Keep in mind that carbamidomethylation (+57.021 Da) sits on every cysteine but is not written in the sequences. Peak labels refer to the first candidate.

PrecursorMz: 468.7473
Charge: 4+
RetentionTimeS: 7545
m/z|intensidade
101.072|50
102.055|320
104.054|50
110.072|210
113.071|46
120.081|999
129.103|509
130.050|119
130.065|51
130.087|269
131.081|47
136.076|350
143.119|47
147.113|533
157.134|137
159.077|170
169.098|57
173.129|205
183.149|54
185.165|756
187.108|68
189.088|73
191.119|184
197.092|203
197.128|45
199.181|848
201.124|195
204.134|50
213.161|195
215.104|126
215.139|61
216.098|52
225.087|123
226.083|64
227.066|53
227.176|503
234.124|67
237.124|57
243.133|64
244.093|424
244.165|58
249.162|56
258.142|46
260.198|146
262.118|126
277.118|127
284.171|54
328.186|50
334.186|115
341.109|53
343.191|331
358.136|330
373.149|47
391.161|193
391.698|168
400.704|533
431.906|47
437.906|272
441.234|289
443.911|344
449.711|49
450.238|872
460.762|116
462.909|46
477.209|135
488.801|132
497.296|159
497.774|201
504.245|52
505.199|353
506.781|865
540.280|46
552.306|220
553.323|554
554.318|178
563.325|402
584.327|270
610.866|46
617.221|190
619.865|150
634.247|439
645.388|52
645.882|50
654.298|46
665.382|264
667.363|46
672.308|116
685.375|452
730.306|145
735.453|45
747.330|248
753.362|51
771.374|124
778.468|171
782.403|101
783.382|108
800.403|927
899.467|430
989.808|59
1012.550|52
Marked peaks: 147.113 (y1 +K), 284.171 (y2 +H), 497.296 (y4 +GR), 584.327 (y5 +S), 685.375 (y6 +T), 343.191 (y6^2), 800.403 (y7 +D), 400.704 (y7^2), 899.467 (y8 +V), 450.238 (y8^2), 1012.550 (y9 +I), 506.781 (y9^2), 563.325 (y10^2 +I), 619.865 (y11^2 +I), 244.093 (b2 +NE), 358.136 (b3 +N), 505.199 (b4 +F), 634.247 (b5 +E), 747.330 (b6 +I), 129.103 (y1-18), 130.087 (y1-17), 667.363 (y6-18), 334.186 (y6-18^2), 783.382 (y7-17), 391.698 (y7-18^2), 441.234 (y8-18^2), 497.774 (y9-18^2), 554.318 (y10-18^2), 226.083 (b2-18), 227.066 (b2-17), 341.109 (b3-17), 617.221 (b5-17), 730.306 (b6-17), 216.098 (a2), 477.209 (a4), 185.165 (int. IV-28), 187.108 (int. VD-28), 189.088 (int. TS), 199.181 (int. II-28), 213.161 (int. IV), 215.104 (int. VD), 215.139 (int. EI-28), 227.176 (int. II), 234.124 (int. NF-28), 243.133 (int. EI), 262.118 (int. NF), 277.118 (int. FE), 328.186 (int. IVD), 373.149 (int. ENF-18), 391.161 (int. ENF), 504.245 (int. NFEI), 102.055 (Imm-E), 110.072 (Imm-H), 120.081 (Imm-F)
Matches:
  NENFEIIIVDTSGRHK (99%)
Precursor error: +3.4 ppm; Protein's organism: Homo sapiens; Order taken from the database: N1-E2, G13-R14

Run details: organism=Homo sapiens. The sample: method: Q Exactive, LC-MS/MS. Protease for the digest: trypsin. Fragmented using HCD.